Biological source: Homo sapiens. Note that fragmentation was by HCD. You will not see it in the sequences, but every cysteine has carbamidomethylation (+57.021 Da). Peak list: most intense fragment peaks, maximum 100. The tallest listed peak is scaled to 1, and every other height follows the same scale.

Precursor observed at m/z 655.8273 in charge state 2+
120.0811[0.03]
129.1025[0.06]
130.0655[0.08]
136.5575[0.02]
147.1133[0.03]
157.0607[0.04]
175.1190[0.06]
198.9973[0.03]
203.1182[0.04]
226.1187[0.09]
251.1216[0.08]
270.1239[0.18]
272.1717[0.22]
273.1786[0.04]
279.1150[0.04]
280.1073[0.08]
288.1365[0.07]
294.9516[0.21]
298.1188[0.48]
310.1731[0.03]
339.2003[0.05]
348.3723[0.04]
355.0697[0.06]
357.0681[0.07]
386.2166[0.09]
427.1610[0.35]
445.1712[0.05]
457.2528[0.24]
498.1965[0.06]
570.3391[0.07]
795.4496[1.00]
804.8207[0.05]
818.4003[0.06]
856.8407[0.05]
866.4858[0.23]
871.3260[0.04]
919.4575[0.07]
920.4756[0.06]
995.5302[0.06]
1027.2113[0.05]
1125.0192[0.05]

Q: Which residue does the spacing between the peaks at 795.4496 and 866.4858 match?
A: Between the peaks lies a gap of 71.0362, matching alanine (A), for which the residue mass is 71.0371.

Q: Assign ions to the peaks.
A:
| m/z | ion |
|---|---|
| 175.1190 | y1 +R |
| 272.1717 | y2 +P |
| 386.2166 | y3 +N |
| 457.2528 | y4 +A |
| 570.3391 | y5 +I |
| 795.4496 | y7 +PQ |
| 866.4858 | y8 +A |
| 995.5302 | y9 +E |
| 445.1712 | b3 +EWE |
| 298.1188 | b2-H2O |
| 427.1610 | b3-H2O |
| 498.1965 | b4-H2O |
| 288.1365 | a2 |
| 226.1187 | int. PQ |

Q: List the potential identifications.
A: EWEAPQIANPR
P(correct): 99%

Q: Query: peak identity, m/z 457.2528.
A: At m/z 457.2528 the ion is y4, which denotes the last 4 residues (ANPR), charge 1+.

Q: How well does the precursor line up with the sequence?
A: We calculate m/z 655.8280, so the error is -1.1 ppm.

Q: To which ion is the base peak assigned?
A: You are looking at y7 at m/z 795.4496, which corresponds to the last 7 residues (PQIANPR), charge 1+.